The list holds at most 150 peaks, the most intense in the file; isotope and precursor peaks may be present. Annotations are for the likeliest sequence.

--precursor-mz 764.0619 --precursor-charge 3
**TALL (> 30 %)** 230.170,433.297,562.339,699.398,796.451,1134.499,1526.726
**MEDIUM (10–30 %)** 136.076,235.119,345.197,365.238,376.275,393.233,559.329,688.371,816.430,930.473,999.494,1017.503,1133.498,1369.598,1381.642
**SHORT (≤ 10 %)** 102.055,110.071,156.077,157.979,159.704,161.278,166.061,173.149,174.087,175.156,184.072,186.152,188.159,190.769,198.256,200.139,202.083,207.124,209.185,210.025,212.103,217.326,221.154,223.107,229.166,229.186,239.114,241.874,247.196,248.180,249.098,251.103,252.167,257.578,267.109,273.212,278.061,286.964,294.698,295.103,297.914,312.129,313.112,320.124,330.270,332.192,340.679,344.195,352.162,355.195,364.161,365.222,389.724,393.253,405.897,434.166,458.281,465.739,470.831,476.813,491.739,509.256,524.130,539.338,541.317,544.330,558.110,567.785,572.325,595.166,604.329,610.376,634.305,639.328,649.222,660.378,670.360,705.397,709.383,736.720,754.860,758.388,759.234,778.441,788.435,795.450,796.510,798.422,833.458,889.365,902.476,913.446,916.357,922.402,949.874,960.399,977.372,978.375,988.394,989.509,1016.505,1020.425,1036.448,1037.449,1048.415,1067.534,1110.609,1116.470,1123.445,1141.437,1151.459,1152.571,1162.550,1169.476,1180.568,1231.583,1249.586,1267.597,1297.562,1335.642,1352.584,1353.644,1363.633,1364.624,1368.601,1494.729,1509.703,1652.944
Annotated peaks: y1 376.275, y2 433.297, y3 562.339, y4 699.398, y5 796.451, y8 1110.609, b1 345.197, b2 458.281, b3 559.329, b4 688.371, b5 816.430, b6 930.473, b7 1017.503, b8 1180.568, b9 1267.597, b10 1381.642, b11 1494.729, y3-H2O 544.330, y5-H2O 778.441, y5-H2O^2+ 389.724, b3-H2O 541.317, b4-H2O 670.360, b5-H2O 798.422, b6-NH3 913.446, b7-H2O 999.494, b8-H2O 1162.550, b9-H2O 1249.586, b10-H2O 1363.633, b10-NH3 1364.624, a4 660.378, a5 788.435, a6 902.476, a7 989.509, a8 1152.571, a10 1353.644, prec-NH3^3+ 758.388, int(NS-CO) 174.087, int(NS-H2O) 184.072, int(NS) 202.083, int(PH-CO) 207.124, int(SY-CO) 223.107, int(PH) 235.119, int(HE-CO) 239.114, int(HE-H2O) 249.098, int(SY) 251.103, int(HE) 267.109, int(PHE) 364.161, Imm-E 102.055, Imm-H 110.071, Imm-Y 136.076, intact tag 230.170
Sequence: (tmt)-N(deam)LTEQNSYSNIPHEGK(tmt)
P(correct): 99%
Alternative assignments: none
Mods: a TMT 6/10/11-plex tag on the N-terminus, deamidation on N1 and a TMT 6/10/11-plex tag on K16
Molecular formula: C93[13C]8H158N24[15N]2O34
Intensity explained: 57%
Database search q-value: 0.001
Protein: Constitutive coactivator of PPAR-gamma-like protein 1 (FAM120A, Q6A0A9)
Residues: 409-424
Protein's organism: Mus musculus
Precursor neutral mass: 2289.164 Da
Order not fixed by the main ion series: none

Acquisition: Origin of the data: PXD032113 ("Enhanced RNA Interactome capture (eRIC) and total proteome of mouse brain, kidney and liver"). Sample source (organism): Mus musculus. Conditions of this sample: strain: C57BL/6J; genotype: wild type. The peptides come from proteins digested with trypsin. The instrument was Orbitrap Fusion Lumos.